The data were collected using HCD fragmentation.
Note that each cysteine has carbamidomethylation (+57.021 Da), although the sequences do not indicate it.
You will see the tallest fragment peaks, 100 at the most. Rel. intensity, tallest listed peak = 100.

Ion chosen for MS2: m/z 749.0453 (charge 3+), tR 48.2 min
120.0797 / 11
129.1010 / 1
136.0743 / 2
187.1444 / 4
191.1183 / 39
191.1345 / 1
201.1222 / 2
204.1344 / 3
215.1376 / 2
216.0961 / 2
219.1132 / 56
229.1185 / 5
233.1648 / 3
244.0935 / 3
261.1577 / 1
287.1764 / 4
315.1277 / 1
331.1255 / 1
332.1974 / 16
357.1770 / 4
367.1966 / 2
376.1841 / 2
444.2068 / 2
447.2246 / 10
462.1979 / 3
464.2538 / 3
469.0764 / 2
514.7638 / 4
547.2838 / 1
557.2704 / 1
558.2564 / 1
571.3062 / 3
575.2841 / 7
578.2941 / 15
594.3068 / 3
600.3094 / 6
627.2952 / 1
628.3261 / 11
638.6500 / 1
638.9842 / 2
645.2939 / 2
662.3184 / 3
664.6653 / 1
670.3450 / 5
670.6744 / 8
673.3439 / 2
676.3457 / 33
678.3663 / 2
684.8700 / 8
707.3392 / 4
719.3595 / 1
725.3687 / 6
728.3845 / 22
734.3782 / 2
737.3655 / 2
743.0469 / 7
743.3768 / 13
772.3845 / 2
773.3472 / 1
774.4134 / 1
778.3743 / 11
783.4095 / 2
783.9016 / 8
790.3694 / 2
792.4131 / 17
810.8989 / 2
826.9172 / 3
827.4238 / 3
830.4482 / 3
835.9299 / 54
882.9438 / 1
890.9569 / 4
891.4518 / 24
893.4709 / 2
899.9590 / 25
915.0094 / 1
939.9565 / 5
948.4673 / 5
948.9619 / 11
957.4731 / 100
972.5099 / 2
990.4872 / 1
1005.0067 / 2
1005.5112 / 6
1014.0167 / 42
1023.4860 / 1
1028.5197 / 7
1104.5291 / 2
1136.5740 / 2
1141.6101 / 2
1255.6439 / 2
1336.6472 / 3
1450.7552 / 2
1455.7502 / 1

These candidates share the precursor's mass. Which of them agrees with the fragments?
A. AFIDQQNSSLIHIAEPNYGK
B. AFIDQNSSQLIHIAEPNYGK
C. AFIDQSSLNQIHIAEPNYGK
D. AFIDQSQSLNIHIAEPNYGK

It's D: AFIDQSQSLNIHIAEPNYGK. In terms of matched b and y ions, the counts are 22 for A, 22 for B, 24 for C and 30 for D.

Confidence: 0.99
Labelled peaks: immonium F 120.08, y1-H2O 129.10, immonium Y 136.07, a2 191.12, int(SL) 201.12, y2 204.13, int(QS) 216.10, b2 219.11, int(ID) 229.12, int(FI-CO) 233.16, int(DQ) 244.09, int(FI) 261.16, int(DQS) 331.13, b3 332.20, int(IDQ) 357.18, y3 367.20, int(FID) 376.18, int(IDQS) 444.21, b4 447.22, y9(2+) 514.76, b5-H2O 557.27, b5-NH3 558.26, y10(2+) 571.31, b5 575.28, y5 578.29, y11(2+) 628.33, y17(3+) 638.65, y17(3+) M+1 638.98, b6-NH3 645.29, b6 662.32, y12-NH3(2+) 676.35, y12(2+) 684.87, y6 707.34, y19(3+) 725.37, y13(2+) 728.38, b13(2+) 734.38, p-H2O(3+) 743.05, p-NH3(3+) 743.38, b7-NH3 773.35, y7 778.37, y14-H2O(2+) 783.41, y14-NH3(2+) 783.90, b7 790.37, y14(2+) 792.41, y15-H2O(2+) 826.92, y15-NH3(2+) 827.42, y15(2+) 835.93, b16(2+) 882.94, y16-H2O(2+) 890.96, y8 891.45, y16(2+) 899.96, y17-H2O(2+) 948.47, y17-NH3(2+) 948.96, y17(2+) 957.47, b9 990.49, y18-H2O(2+) 1005.01, y18-NH3(2+) 1005.51, y18(2+) 1014.02, y9 1028.52, b10 1104.53, y10 1141.61, y11 1255.64, y13 1455.75